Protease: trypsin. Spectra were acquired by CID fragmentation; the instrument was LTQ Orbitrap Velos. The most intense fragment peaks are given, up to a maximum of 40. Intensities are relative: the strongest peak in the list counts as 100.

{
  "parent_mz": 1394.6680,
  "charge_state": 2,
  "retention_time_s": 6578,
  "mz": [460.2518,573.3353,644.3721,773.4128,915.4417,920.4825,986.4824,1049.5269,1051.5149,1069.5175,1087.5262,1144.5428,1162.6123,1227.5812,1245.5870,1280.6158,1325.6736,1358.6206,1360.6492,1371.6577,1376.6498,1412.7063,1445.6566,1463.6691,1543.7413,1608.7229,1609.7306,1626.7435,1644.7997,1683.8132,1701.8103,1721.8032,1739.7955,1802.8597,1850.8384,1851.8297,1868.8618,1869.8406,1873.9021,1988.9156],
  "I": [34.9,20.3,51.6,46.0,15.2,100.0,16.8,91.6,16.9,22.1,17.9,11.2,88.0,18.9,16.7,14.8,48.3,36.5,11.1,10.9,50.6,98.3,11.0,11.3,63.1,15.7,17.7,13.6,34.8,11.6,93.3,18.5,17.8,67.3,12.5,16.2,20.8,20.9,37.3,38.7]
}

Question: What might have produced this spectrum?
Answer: IDQTLTQDATGTMSYLQ[Deamidated]FEALGLDR, high, 99%

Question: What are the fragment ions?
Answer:
920.4825	y8
1412.7063	y12
1701.8103	y15
1049.5269	y9
1162.6123	y10
1802.8597	y16
1543.7413	y13
644.3721	y6
1376.6498	b13
1325.6736	y11
773.4128	y7
1988.9156	y18
1873.9021	y17
1358.6206	b13-H2O
460.2518	y4
1644.7997	y14
1069.5175	b10-H2O
1868.8618	b17
573.3353	y5
1227.5812	b12-H2O
1721.8032	b16-H2O
1087.5262	b10
1609.7306	b15-H2O isotope
986.4824	b9
1245.5870	b12
1851.8297	b17-NH3
1608.7229	b15-H2O
915.4417	b8
1280.6158	y23^2
1626.7435	b15
1850.8384	b17-H2O
1683.8132	y15-H2O
1463.6691	b14
1144.5428	b11
1445.6566	b14-H2O